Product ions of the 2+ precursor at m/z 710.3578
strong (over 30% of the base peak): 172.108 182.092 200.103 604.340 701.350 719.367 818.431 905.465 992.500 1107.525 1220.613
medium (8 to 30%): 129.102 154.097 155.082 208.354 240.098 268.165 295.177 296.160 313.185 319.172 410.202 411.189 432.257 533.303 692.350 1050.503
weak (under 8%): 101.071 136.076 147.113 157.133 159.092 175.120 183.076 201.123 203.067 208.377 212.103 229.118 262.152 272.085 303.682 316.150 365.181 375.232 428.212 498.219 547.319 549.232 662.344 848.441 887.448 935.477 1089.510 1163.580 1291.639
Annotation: -
Peptide: unassigned
Neutral mass: 1418.701 Da

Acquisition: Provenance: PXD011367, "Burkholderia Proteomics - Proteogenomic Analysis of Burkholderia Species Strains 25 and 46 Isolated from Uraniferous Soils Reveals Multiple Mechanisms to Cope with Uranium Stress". Material from Burkholderia sp. H5.7(2011) was analysed. The protease here was trypsin. For these measurements the instrument was Q Exactive.